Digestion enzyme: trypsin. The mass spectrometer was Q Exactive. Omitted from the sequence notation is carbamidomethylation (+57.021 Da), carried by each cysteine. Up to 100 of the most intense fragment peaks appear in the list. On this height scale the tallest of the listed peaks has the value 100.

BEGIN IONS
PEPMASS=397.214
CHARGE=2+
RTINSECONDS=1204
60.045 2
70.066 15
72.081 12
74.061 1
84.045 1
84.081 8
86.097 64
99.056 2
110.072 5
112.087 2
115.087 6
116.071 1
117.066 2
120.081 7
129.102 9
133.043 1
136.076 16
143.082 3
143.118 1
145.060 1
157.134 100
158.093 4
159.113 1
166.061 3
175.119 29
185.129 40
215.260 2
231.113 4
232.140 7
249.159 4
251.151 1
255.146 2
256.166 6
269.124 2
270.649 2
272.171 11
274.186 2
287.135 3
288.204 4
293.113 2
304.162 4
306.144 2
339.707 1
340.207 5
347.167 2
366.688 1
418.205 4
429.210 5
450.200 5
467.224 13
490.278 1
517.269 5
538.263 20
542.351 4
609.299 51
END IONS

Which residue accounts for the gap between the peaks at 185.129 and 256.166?
Taking the difference yields 71.037, in agreement with alanine (A), residue mass 71.037.

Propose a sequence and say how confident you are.
ALAAYER
ID confidence: very high
Other contenders: none

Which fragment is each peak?
84.045 is imm E-H2O, 86.097 is imm L/I, 112.087 is imm R-NH3, 115.087 is int. AA-CO, 136.076 is imm Y, 143.082 is int. AA, 157.134 is a2, 158.093 is y1-NH3, 175.119 is y1, 185.129 is b2, 256.166 is b3, 287.135 is y2-NH3, 293.113 is int. YE, 304.162 is y2, 306.144 is int. AAY, 450.200 is y3-NH3, 467.224 is y3, 538.263 is y4, 609.299 is y5

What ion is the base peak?
Peak at m/z 157.134, assigned a2: the first 2 residues (AL), charge 1+, minus CO.